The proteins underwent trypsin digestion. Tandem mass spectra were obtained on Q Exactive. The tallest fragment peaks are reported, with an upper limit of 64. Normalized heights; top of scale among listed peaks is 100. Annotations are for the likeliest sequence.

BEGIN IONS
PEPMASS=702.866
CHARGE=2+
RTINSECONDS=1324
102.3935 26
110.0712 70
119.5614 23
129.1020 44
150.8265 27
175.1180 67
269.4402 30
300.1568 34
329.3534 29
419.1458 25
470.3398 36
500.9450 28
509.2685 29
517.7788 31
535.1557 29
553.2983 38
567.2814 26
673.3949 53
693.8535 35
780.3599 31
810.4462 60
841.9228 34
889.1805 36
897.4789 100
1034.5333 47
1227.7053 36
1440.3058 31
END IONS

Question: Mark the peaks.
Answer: 175.1180 -> y1 +R, 673.3949 -> y6, 810.4462 -> y7 +H, 897.4789 -> y8 +S, 1034.5333 -> y9 +H, 517.7788 -> y9^2, 553.2983 -> y10^2 +A, 300.1568 -> b3 +DAL, 509.2685 -> y9-NH3^2, 693.8535 -> p-H2O^2, 110.0712 -> H immonium

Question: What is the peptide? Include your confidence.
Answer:
#1 DALAHSHNLATVR: 99%

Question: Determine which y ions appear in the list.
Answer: y1, y6, y7, y8, y9 and y10.

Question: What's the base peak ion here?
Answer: m/z 897.4789 is assigned as y8, that is, the last 8 residues (SHNLATVR), charge 1+.